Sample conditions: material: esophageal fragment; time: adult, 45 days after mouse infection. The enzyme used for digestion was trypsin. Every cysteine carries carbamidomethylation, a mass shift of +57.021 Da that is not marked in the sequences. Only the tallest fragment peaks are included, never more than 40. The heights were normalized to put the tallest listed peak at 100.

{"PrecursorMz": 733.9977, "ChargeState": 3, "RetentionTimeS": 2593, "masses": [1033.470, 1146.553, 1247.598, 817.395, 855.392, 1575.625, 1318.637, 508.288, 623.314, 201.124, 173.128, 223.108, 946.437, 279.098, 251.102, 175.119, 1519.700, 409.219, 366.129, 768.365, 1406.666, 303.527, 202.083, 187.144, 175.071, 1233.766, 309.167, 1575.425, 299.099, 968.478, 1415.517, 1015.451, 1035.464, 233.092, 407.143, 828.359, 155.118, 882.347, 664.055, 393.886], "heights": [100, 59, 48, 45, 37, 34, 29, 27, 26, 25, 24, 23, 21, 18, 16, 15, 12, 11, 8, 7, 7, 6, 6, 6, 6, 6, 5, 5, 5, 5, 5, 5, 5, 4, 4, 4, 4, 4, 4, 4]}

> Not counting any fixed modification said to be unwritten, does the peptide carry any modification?
No, none.

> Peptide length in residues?
It contains 20 residues.

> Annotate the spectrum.
1033.470 -> y9; 1146.553 -> y10; 1247.598 -> y11; 817.395 -> y7; 1318.637 -> y12; 508.288 -> y4; 623.314 -> y5; 201.124 -> b2; 173.128 -> a2; 223.108 -> int SY-CO; 946.437 -> y8; 279.098 -> int YD; 251.102 -> int SY; 175.119 -> y1; 1519.700 -> y14; 409.219 -> y3; 366.129 -> int SYD; 202.083 -> int NS; 1015.451 -> y9-H2O; 233.092 -> int SY-H2O; 882.347 -> b8

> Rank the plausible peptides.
{"LSYDSDNSATLSEGHDVSFR": "99%"}

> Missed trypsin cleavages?
None.